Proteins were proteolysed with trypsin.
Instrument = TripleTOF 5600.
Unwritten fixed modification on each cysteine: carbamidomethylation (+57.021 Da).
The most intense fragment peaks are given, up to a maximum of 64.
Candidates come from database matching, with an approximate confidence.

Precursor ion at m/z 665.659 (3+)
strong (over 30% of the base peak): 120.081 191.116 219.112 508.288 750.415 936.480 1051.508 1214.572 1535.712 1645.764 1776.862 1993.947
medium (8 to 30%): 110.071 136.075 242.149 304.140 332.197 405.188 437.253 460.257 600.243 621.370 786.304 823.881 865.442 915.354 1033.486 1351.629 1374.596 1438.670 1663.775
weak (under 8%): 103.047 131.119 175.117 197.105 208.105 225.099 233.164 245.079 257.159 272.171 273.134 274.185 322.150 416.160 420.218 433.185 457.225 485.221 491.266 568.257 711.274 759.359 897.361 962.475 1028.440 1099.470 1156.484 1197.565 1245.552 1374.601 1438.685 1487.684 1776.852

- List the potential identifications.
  {"AFLQPSHYDADEIAYVR": 0.99}

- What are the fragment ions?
  y1 (175.12), y2 (274.19), y3 (437.25), y4 (508.29), y5 (621.37), y6 (750.42), y7 (865.44), y8 (936.48), y9 (1051.51), y10 (1214.57), y11 (1351.63), y12 (1438.67), y13 (1535.71), y14 (1663.78), y15 (1776.85), y16(2+) (962.48), b2 (219.11), b3 (332.20), b4 (460.26), b11 (1245.55), b12 (1374.60), b13 (1487.68), y2-17 (257.16), y4-17 (491.27), y9-18 (1033.49), y13-18(2+) (759.36), y14-18 (1645.76), y14-17(2+) (823.88), a2 (191.12), internal SH-28 (197.11), internal SH (225.10), internal LQ (242.15), internal DE (245.08), internal PSH-18 (304.14), internal PSH (322.15), internal HYD (416.16), internal PSHYD (600.24), H immonium (110.07), F immonium (120.08), Y immonium (136.08)

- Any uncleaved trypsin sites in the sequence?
  No missed sites.